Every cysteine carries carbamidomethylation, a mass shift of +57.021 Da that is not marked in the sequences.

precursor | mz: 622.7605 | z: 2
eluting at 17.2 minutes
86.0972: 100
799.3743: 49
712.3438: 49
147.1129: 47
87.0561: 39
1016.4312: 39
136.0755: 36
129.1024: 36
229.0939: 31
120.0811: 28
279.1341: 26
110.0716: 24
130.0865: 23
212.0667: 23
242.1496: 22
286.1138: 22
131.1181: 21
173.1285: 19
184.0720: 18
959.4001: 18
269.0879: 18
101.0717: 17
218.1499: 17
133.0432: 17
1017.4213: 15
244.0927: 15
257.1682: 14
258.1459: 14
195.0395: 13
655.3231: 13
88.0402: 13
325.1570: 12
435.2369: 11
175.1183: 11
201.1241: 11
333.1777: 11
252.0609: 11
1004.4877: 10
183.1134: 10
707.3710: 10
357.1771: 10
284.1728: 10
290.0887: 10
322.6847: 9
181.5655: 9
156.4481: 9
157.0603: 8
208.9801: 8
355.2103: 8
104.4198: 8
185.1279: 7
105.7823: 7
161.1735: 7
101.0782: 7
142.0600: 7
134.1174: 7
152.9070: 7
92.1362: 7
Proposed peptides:
1) NNGCSGGYRPY, 99%
Modified residues: only the fixed ones
Theoretical neutral mass: 1243.5040 Da
Intensity explained: 36%
Precursor neutral mass: 1243.506 Da
Cleavage: one end was not made by the enzyme
Order taken from the database: G7-Y8, P10-Y11
Fragment ions: 87.0561 (a1), 133.0432 (imm C(cam)), 136.0755 (imm Y), 212.0667 (b2-17), 229.0939 (b2), 269.0879 (b3-17), 279.1341 (y2), 286.1138 (b3), 435.2369 (y3), 655.3231 (y5), 712.3438 (y6), 799.3743 (y7), 959.4001 (y8), 1016.4312 (y9)

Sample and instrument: Proteins were digested with trypsin. MS2 fragmentation method: HCD.